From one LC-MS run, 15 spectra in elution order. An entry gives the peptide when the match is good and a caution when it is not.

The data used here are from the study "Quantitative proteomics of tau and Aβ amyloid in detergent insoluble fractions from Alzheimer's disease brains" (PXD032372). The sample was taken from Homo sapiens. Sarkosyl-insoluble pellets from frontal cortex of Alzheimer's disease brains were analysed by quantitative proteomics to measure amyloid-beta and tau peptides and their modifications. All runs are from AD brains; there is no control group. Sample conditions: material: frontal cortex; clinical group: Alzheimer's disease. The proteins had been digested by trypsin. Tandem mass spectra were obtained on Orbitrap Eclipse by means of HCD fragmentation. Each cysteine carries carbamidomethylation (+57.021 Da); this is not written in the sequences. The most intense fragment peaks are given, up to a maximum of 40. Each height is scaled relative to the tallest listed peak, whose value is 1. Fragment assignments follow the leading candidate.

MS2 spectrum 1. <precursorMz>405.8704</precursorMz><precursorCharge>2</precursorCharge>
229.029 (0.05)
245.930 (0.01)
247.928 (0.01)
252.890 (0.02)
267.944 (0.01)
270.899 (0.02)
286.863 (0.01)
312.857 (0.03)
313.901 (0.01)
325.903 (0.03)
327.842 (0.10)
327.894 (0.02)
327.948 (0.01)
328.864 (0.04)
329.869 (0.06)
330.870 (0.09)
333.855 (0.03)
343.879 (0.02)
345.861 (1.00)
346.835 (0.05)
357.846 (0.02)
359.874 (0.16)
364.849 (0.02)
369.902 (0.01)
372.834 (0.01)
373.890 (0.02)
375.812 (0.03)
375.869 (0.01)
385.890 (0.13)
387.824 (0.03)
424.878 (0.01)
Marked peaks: none
Candidate peptides: no peptide assigned

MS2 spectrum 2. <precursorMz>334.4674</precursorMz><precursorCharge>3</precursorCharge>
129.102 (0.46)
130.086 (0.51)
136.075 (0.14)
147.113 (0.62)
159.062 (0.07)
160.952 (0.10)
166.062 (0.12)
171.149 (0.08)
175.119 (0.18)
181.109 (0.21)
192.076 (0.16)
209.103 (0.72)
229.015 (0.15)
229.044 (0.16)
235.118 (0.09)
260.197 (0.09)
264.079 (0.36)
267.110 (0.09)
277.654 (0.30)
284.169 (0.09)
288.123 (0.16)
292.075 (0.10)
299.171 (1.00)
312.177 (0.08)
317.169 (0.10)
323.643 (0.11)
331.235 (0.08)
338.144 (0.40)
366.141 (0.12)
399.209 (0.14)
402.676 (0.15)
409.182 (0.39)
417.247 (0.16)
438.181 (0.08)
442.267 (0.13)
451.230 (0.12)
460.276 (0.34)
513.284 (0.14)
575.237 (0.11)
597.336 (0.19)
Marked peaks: none
Candidate peptides: no confident match

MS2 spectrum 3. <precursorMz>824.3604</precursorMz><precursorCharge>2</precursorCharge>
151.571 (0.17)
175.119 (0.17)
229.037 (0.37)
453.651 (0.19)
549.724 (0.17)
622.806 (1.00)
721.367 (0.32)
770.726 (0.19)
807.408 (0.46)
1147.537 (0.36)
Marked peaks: 175.12: y1 | 721.37: y6 | 1147.54: y10 | 622.81: y11²⁺
Candidate peptides: {"ECNPPNSQPASYQR": 0.90}
Modifications: only the fixed ones | Calculated monoisotopic mass: 1646.7107 Da | Bond coverage: 4 of 13

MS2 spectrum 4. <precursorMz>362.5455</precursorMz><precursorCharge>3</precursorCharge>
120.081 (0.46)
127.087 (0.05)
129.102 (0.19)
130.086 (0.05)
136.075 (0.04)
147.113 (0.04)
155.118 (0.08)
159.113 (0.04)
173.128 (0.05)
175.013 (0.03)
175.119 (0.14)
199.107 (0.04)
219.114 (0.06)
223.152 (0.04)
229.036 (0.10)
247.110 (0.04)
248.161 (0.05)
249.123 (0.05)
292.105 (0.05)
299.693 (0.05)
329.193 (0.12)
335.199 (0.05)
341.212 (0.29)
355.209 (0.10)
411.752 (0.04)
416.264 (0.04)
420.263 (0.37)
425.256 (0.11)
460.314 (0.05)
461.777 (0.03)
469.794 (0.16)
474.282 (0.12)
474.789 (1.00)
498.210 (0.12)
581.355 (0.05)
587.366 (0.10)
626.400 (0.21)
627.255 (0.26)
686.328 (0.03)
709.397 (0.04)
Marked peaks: 175.12: y1 | 329.19: y3 | 299.69: y5²⁺ | 420.26: y7²⁺ | 469.79: y8²⁺ | 247.11: b2 | 581.36: y5-NH3 | 355.21: y6-NH3²⁺ | 411.75: y7-NH3²⁺ | 219.11: a2 | 341.21: p-CH4SO³⁺
Candidate peptides: {"M[+15.9949]VIQLRPGR": 0.85}
Modifications: oxidation on M1 | Calculated monoisotopic mass: 1084.6175 Da | Bond coverage: 5 of 8

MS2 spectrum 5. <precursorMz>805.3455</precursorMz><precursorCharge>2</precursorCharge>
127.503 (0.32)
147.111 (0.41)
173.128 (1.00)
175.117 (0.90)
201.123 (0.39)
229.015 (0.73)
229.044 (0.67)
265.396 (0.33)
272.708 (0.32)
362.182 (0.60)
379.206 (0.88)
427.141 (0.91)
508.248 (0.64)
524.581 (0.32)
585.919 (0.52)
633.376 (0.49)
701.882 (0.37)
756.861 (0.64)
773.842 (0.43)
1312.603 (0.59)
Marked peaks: none
Candidate peptides: no confident match

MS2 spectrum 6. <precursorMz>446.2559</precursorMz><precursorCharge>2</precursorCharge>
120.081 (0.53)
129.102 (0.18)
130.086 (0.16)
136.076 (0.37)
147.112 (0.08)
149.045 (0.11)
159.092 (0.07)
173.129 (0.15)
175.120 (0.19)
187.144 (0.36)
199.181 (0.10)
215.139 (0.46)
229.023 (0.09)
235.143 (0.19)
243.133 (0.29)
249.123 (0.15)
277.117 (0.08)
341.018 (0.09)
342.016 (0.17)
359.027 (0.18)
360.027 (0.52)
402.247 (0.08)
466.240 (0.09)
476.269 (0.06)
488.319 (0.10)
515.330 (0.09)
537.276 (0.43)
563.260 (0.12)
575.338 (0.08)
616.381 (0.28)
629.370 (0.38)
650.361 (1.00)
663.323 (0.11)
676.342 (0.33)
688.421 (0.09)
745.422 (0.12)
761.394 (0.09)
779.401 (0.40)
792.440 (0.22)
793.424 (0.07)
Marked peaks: 175.12: y1 | 402.25: y3 | 515.33: y4 | 629.37: y5 | 792.44: y6 | 235.14: a2 | 136.08: Y immonium
Candidate peptides: {"VYNLINR": 0.90}
Modifications: none | Calculated monoisotopic mass: 890.4974 Da | Bond coverage: 5 of 6
Looks chimeric with: LELAQYR (2+, m/z 446.75): 243.13: b2 | 466.24: y3 | 537.28: y4 | 650.36: y5 | 779.40: y6

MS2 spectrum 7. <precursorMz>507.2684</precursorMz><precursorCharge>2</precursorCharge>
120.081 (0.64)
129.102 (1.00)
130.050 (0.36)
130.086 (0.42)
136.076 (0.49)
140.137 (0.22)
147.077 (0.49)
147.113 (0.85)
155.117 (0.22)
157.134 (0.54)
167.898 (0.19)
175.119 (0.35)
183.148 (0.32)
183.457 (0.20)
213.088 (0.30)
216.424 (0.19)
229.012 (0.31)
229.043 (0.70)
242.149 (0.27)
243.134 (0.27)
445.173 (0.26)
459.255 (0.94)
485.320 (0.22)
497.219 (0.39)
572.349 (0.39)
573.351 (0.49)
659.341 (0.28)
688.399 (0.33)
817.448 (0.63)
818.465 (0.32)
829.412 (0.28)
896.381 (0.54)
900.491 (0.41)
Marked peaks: none
Candidate peptides: unidentified

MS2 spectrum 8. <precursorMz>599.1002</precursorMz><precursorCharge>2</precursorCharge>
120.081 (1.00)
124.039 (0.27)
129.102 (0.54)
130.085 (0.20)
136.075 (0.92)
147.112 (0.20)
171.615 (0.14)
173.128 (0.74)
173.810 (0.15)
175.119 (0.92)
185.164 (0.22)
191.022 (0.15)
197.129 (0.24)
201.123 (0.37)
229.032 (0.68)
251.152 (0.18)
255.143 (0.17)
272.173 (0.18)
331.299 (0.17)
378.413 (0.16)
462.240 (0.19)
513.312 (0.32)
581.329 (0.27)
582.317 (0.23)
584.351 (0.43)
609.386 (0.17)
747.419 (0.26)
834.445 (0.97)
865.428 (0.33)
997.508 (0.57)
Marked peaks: none
Candidate peptides: unknown

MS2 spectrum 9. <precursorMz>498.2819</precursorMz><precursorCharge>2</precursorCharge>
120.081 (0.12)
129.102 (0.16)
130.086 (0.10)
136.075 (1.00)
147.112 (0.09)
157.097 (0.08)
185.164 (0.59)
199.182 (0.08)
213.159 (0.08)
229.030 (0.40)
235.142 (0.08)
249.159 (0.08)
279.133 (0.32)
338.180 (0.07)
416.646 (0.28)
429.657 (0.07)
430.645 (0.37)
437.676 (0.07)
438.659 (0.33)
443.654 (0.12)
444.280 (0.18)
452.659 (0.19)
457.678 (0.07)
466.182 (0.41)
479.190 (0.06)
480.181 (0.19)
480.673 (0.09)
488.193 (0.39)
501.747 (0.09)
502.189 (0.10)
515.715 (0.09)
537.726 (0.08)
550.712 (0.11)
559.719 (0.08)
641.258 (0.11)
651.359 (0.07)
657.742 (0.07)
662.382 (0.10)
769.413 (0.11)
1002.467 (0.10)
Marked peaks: 147.11: y1 | 444.28: y4 | 662.38: y6 | 129.10: y1-H2O | 130.09: y1-NH3 | 249.16: y5-H2O²⁺ | 120.08: F immonium | 136.08: Y immonium
Candidate peptides: {"YGIFAPLSK": 0.60}

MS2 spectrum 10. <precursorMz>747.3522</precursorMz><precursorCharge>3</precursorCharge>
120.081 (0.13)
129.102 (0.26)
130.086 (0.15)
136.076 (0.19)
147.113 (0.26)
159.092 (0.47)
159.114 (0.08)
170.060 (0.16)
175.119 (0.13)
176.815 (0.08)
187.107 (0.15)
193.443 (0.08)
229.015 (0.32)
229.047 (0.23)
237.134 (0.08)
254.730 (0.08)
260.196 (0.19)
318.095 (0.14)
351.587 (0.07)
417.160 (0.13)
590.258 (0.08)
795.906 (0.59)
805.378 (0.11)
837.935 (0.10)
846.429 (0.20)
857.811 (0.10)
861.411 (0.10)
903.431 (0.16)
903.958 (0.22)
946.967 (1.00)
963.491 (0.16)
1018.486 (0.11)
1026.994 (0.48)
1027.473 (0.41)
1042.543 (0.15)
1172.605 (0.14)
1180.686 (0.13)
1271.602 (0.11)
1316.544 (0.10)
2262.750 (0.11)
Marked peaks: none
Candidate peptides: no reliable match

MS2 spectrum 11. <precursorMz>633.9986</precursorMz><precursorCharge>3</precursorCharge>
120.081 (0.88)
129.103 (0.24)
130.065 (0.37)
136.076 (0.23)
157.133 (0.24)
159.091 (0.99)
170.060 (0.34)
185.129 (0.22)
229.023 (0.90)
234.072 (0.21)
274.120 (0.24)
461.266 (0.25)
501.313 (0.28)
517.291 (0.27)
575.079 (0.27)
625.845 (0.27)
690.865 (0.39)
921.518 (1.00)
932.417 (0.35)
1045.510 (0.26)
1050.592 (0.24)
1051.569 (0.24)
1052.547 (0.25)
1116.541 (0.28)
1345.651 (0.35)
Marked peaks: 932.42: y8 | 1045.51: y9 | 1116.54: y10 | 1345.65: y12 | 185.13: b2 | 157.13: a2 | 120.08: F immonium
Candidate peptides: {"LAGSLLTQALESHAEGFR": 0.90}
Modifications: none | Calculated monoisotopic mass: 1898.9850 Da | Bond coverage: 5 of 17

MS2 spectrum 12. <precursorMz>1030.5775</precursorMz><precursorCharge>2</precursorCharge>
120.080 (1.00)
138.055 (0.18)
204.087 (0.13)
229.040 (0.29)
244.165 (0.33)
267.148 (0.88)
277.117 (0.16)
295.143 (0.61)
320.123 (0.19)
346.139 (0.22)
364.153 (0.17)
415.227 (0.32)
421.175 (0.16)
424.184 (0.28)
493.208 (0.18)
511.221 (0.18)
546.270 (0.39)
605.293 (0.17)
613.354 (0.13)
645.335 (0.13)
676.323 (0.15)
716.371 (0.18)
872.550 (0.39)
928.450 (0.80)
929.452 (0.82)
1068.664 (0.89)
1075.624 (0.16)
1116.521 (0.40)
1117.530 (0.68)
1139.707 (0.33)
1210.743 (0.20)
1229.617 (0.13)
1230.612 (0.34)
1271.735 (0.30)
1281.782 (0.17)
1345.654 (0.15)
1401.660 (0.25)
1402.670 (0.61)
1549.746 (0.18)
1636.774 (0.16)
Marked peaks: none
Candidate peptides: no confident match

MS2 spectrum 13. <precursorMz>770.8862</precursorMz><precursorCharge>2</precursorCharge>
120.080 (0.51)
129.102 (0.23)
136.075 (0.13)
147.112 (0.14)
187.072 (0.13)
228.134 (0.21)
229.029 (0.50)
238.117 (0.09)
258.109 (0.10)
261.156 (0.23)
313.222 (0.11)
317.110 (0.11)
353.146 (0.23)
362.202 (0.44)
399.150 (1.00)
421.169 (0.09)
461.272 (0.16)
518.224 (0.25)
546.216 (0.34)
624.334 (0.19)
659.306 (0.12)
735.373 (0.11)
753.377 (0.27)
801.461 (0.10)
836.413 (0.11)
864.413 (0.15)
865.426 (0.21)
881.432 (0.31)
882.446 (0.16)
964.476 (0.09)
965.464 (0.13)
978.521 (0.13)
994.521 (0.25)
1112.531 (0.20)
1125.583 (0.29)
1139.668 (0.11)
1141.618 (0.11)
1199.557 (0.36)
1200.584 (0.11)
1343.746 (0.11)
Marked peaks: 147.11: y1 | 865.43: y7 | 978.52: y8 | 1125.58: y9 | 317.11: b3 | 129.10: y1-H2O | 399.15: b4-NH3 | 546.22: b5-NH3 | 659.31: b6-NH3 | 120.08: F immonium
Candidate peptides: {"DSNVFIQNFLESK": 0.75}

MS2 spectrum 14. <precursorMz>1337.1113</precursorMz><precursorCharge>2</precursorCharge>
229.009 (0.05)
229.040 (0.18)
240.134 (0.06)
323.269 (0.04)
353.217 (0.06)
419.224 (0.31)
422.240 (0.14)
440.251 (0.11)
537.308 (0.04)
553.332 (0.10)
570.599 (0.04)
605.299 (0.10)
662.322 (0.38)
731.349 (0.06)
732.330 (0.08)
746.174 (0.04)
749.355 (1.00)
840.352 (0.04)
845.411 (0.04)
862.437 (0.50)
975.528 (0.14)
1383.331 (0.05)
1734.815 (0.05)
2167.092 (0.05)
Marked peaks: none
Candidate peptides: unassigned

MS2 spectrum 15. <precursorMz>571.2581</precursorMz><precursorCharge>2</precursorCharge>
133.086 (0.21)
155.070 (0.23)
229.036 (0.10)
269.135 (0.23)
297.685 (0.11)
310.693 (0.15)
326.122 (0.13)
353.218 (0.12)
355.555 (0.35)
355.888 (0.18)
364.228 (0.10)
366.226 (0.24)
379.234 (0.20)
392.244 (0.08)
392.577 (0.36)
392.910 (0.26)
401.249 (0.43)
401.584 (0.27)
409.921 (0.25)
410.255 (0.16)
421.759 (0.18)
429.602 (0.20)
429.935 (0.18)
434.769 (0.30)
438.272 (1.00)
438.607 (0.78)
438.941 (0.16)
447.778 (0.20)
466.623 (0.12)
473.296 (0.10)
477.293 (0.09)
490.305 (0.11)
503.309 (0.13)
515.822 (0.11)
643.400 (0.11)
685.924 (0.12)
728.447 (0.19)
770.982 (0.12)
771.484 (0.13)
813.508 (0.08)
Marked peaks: none
Candidate peptides: unknown